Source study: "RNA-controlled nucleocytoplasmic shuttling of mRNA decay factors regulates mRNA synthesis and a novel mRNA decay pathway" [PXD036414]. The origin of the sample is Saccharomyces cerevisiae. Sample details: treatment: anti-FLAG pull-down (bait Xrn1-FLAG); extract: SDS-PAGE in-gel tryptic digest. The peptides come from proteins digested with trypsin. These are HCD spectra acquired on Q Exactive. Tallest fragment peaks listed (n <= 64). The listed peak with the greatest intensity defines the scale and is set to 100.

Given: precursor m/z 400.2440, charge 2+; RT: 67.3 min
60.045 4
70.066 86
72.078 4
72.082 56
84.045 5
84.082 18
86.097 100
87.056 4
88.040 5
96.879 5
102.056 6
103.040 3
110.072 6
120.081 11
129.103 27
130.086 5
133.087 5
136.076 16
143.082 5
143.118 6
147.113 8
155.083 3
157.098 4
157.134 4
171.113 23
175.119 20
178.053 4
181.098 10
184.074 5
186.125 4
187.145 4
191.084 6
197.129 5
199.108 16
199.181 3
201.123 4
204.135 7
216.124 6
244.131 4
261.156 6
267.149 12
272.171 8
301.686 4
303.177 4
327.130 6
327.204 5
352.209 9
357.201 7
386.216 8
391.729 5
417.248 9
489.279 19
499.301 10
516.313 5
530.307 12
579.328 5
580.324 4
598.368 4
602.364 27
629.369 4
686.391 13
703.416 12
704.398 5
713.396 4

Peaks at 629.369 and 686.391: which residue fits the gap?
The gap equals 57.022 and corresponds to glycine (G), which has a residue mass of 57.021.

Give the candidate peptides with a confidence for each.
LGVNLQR
Est. probability: 0.98

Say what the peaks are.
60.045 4 ?
70.066 86 ?
72.078 4 ?
72.082 56 imm. V
84.045 5 imm. Q-NH3
84.082 18 ?
86.097 100 imm. L/I
87.056 4 imm. N
88.040 5 ?
96.879 5 ?
102.056 6 ?
103.040 3 ?
110.072 6 ?
120.081 11 ?
129.103 27 ?
130.086 5 ?
133.087 5 ?
136.076 16 ?
143.082 5 ?
143.118 6 a2
147.113 8 ?
155.083 3 ?
157.098 4 ?
157.134 4 ?
171.113 23 b2
175.119 20 y1
178.053 4 ?
181.098 10 ?
184.074 5 ?
186.125 4 ?
187.145 4 ?
191.084 6 ?
197.129 5 ?
199.108 16 ?
199.181 3 ?
201.123 4 ?
204.135 7 ?
216.124 6 ?
244.131 4 ?
261.156 6 ?
267.149 12 ?
272.171 8 ?
301.686 4 ?
303.177 4 y2
327.130 6 ?
327.204 5 int(VNL)
352.209 9 ?
357.201 7 ?
386.216 8 ?
391.729 5 p-NH3(2+)
417.248 9 ?
489.279 19 ?
499.301 10 ?
516.313 5 ?
530.307 12 y4
579.328 5 ?
580.324 4 ?
598.368 4 ?
602.364 27 ?
629.369 4 y5
686.391 13 y6
703.416 12 ?
704.398 5 ?
713.396 4 ?

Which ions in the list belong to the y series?
y1, y2, y4, y5 and y6.

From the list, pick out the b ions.
b2.